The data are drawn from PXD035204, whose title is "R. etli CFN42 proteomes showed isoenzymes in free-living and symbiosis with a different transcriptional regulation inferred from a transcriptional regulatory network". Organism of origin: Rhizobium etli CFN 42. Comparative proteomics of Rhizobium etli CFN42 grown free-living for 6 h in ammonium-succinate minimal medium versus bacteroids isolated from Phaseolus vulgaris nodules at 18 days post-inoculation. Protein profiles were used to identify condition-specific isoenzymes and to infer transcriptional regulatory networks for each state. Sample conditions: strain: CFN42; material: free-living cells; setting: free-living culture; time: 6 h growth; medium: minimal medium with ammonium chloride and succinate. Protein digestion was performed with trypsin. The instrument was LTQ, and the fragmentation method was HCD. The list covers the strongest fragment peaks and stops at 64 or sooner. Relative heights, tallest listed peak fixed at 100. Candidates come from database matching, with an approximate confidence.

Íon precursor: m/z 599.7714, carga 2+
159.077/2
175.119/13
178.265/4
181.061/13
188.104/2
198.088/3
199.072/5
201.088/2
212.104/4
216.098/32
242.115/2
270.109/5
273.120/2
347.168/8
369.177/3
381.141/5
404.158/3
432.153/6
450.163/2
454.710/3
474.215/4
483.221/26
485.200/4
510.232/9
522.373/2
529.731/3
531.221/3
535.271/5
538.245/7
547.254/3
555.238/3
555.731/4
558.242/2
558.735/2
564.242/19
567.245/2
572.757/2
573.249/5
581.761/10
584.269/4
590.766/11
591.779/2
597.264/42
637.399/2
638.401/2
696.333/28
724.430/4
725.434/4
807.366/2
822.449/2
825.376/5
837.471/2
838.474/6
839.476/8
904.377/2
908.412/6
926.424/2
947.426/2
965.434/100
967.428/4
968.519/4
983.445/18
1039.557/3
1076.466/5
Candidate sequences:
- SQGTEVSYGDR, 99%
Precursor mass error: +1.7 ppm; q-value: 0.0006; Protein: Aspartate-semialdehyde dehydrogenase (asd, Q2K2U3)
What each peak is:
159.077/2 int GT
175.119/13 y(1)
178.265/4 ?
181.061/13 ?
188.104/2 a(2)
198.088/3 b(2)-18
199.072/5 b(2)-17
201.088/2 ?
212.104/4 ?
216.098/32 b(2)
242.115/2 ?
270.109/5 ?
273.120/2 b(3)
347.168/8 y(3)
369.177/3 ?
381.141/5 ?
404.158/3 ?
432.153/6 ?
450.163/2 ?
454.710/3 y(8)-18^2+
474.215/4 ?
483.221/26 y(9)-18^2+
485.200/4 b(5)-18
510.232/9 y(4)
522.373/2 ?
529.731/3 ?
531.221/3 ?
535.271/5 ?
538.245/7 ?
547.254/3 y(10)-18^2+
555.238/3 ?
555.731/4 ?
558.242/2 ?
558.735/2 ?
564.242/19 ?
567.245/2 ?
572.757/2 ?
573.249/5 ?
581.761/10 ?
584.269/4 b(6)-18
590.766/11 parent-18^2+
591.779/2 ?
597.264/42 y(5)
637.399/2 ?
638.401/2 ?
696.333/28 y(6)
724.430/4 ?
725.434/4 ?
807.366/2 y(7)-18
822.449/2 ?
825.376/5 y(7)
837.471/2 ?
838.474/6 ?
839.476/8 ?
904.377/2 ?
908.412/6 y(8)-18
926.424/2 y(8)
947.426/2 ?
965.434/100 y(9)-18
967.428/4 ?
968.519/4 ?
983.445/18 y(9)
1039.557/3 ?
1076.466/5 ?